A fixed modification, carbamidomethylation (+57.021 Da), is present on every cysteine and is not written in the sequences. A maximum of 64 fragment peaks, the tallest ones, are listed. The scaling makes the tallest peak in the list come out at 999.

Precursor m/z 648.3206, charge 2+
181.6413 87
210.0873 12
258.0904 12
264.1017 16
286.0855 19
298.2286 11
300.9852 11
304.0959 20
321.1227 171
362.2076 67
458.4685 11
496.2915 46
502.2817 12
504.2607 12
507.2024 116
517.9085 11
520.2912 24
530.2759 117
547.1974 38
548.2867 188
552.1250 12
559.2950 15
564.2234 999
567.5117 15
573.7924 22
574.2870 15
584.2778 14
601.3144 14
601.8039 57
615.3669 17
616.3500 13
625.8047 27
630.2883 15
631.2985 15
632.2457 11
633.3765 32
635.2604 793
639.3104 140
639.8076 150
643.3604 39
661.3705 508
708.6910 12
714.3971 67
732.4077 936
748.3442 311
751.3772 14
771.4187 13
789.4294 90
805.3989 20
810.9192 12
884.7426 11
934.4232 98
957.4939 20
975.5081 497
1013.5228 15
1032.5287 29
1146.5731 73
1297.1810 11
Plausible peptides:
1) LFTWLAGWGNM, firm, 99%
Modifications: none; Calculated mass: 1294.6169 Da; Mass error: +7.5 ppm; Cleavages seen: 8 of 10; Measured neutral mass: 1294.627 Da; Peptide ends: one end was not made by the enzyme
Ion assignments:
181.6413 87 ?
210.0873 12 ?
258.0904 12 ?
264.1017 16 y2+
286.0855 19 ?
298.2286 11 ?
300.9852 11 ?
304.0959 20 y3-NH3+
321.1227 171 y3+
362.2076 67 b3+
458.4685 11 ?
496.2915 46 ?
502.2817 12 ?
504.2607 12 ?
507.2024 116 y4+
517.9085 11 ?
520.2912 24 a4+
530.2759 117 b4-H2O+
547.1974 38 y5-NH3+
548.2867 188 b4+
552.1250 12 ?
559.2950 15 ?
564.2234 999 y5+
567.5117 15 ?
573.7924 22 ?
574.2870 15 ?
584.2778 14 ?
601.3144 14 ?
601.8039 57 ?
615.3669 17 ?
616.3500 13 ?
625.8047 27 ?
630.2883 15 ?
631.2985 15 ?
632.2457 11 ?
633.3765 32 a5+
635.2604 793 y6+
639.3104 140 p-H2O++
639.8076 150 p-NH3++
643.3604 39 b5-H2O+
661.3705 508 b5+
708.6910 12 ?
714.3971 67 b6-H2O+
732.4077 936 b6+
748.3442 311 y7+
751.3772 14 ?
771.4187 13 b7-H2O+
789.4294 90 b7+
805.3989 20 ?
810.9192 12 ?
884.7426 11 ?
934.4232 98 y8+
957.4939 20 b8-H2O+
975.5081 497 b8+
1013.5228 15 ?
1032.5287 29 b9+
1146.5731 73 b10+
1297.1810 11 ?

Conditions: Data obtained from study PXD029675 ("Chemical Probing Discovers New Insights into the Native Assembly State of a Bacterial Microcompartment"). The sample was sourced from Salmonella enterica subsp. enterica serovar Typhimurium str. LT2. Recorded for this sample: strain: LT2; treatment: DSSO cross-linker. Cleavage enzyme: trypsin. Recorded with CID fragmentation (instrument: Orbitrap Fusion Lumos).